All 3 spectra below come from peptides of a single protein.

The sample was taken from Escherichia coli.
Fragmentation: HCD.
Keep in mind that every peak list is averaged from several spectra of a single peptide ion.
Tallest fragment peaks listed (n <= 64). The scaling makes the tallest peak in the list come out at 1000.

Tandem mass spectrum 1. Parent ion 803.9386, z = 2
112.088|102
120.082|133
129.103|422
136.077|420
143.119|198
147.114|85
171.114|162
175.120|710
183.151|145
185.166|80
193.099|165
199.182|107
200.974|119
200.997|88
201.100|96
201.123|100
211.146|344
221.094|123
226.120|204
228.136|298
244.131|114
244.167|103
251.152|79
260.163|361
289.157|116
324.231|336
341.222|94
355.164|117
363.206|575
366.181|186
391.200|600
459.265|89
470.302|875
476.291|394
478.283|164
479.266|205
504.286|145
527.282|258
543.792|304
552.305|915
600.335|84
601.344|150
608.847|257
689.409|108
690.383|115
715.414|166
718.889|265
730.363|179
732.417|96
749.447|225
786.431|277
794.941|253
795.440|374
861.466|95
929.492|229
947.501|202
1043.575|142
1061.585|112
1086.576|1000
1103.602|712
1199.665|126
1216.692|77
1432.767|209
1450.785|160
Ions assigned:
175.12	y1
749.45	y6
1103.60	y9
552.31	y9^2+
1216.69	y10
608.85	y10^2+
690.38	y11^2+
718.89	y12^2+
171.11	b2
228.14	b3
391.20	b4
504.29	b5
601.34	b6
1432.77	b13
732.42	y6-NH3
861.47	y7-NH3
1086.58	y9-NH3
543.79	y9-NH3^2+
1199.67	y10-NH3
600.34	y10-NH3^2+
143.12	a2
363.21	a4
476.29	a5
794.94	p-H2O^2+
183.15	internal-LP-CO
193.10	internal-GY-CO
201.12	internal-SI
211.15	internal-LP
221.09	internal-GY
226.12	internal-PQ
355.16	internal-PQE
112.09	Imm-R-NH3
120.08	Imm-F
136.08	Imm-Y
795.44	p-H2O^2+ M+1
Peptide call: GIGYLPQEASIFRR
Confidence in the match: 0.99

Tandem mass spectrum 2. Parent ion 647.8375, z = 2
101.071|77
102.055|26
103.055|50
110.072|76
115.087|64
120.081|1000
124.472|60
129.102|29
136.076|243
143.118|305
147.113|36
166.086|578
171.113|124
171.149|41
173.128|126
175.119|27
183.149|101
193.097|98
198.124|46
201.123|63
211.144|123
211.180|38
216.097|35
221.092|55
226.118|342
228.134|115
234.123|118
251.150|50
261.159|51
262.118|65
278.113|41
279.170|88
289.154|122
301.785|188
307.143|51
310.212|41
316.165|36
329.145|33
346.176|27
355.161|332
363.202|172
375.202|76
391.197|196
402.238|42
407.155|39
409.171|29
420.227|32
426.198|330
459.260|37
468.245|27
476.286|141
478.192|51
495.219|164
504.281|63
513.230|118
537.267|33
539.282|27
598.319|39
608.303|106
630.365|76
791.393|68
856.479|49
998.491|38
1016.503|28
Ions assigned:
166.09	y1
279.17	y2
791.39	y7
171.11	b2
228.13	b3
391.20	b4
504.28	b5
1016.50	b10
261.16	y2-H2O
998.49	b10-H2O
143.12	a2
363.20	a4
476.29	a5
173.13	internal-SI-CO
183.15	internal-LP-CO
193.10	internal-GY-CO
198.12	internal-PQ-CO
201.12	internal-SI
211.14	internal-LP
221.09	internal-GY
226.12	internal-PQ
329.15	internal-QEA
355.16	internal-PQE
426.20	internal-PQEA
468.25	internal-LPQE
513.23	internal-PQEAS
101.07	Imm-Q
102.06	Imm-E
120.08	Imm-F
136.08	Imm-Y
Peptide call: GIGYLPQEASIF
Confidence in the match: 0.99

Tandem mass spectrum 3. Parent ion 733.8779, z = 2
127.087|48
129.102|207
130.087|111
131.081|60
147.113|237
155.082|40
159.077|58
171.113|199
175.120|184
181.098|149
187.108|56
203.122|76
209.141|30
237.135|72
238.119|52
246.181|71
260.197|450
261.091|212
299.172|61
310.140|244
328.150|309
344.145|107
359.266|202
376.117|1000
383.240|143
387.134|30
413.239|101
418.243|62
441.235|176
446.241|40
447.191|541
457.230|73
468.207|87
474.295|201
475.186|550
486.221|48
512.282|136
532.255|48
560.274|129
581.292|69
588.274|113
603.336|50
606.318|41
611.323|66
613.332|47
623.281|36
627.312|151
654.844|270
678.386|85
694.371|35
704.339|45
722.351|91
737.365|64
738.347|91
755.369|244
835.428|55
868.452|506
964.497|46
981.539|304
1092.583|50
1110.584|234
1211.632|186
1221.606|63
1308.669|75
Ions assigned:
147.11	y1
246.18	y2
383.24	y3
512.28	y4
627.31	y5
755.37	y6
868.45	y7
981.54	y8
1110.58	y9
1211.63	y10
606.32	y10^2+
1308.67	y11
654.84	y11^2+
159.08	b2
486.22	b5
129.10	y1-H2O
130.09	y1-NH3
737.37	y6-H2O
738.35	y6-NH3
1092.58	y9-H2O
238.12	b3-H2O
468.21	b5-H2O
581.29	b6-H2O
694.37	b7-H2O
131.08	a2
310.14	internal-PTE-H2O
328.15	internal-PTE
441.24	internal-PTEI
Peptide call: GTPTEILQDEHVK
Confidence in the match: 0.99

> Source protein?
Lipopolysaccharide export system ATP-binding protein LptB (lptB, P0A9V1).

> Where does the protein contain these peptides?
GIGYLPQEASIF (79-90), GIGYLPQEASIFRR (79-92), GTPTEILQDEHVK (219-231).

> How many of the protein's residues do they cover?
27 of 241 residues (11%).